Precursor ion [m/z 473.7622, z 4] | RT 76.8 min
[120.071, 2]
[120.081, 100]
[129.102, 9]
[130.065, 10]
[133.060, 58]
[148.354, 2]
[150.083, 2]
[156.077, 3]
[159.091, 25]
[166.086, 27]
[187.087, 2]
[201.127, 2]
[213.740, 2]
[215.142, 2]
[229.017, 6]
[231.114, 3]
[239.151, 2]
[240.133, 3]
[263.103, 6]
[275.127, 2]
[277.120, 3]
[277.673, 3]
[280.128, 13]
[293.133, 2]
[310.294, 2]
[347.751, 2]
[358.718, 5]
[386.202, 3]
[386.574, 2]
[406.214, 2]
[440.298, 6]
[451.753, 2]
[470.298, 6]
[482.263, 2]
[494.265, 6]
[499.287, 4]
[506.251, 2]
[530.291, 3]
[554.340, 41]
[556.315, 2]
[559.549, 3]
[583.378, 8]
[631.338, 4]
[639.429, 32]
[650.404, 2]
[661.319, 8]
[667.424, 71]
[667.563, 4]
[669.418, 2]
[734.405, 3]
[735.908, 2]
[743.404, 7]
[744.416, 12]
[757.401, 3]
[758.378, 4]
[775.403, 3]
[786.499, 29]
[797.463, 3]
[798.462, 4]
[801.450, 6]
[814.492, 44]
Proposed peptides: {"KKSADTLWGIQKELQF": "90%"}
Modifications: none
Formula: C87H138N22O25
Calculated monoisotopic mass: 1891.0203 Da
Cleavages seen: 7 of 15
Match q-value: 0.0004
Protein match: L-lactate dehydrogenase A chain (LDHA, P00338)
Residues: 317-332
Organism: Homo sapiens
Precursor neutral mass: 1891.020 Da
Residues the ladder does not order: S3-D5, W8-G9, I10-E13, L14-Q15
Peak labels: [(166.086, "y1"), (129.102, "b2²⁺"), (530.291, "b5"), (631.338, "b6"), (744.416, "b7"), (494.265, "b9²⁺"), (743.404, "b13²⁺"), (277.120, "y2-NH3"), (775.403, "y6-NH3"), (734.405, "b13-H2O²⁺"), (386.202, "int(QKE)"), (499.287, "int(IQKE)"), (120.081, "immonium F"), (159.091, "immonium W")]

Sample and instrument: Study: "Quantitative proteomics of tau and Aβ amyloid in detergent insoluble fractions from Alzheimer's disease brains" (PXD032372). The biological source of the sample is Homo sapiens. Recorded for this sample: material: frontal cortex; clinical group: Alzheimer's disease. The protease here was Lys-N. Spectra from Orbitrap Eclipse, fragmentation method HCD.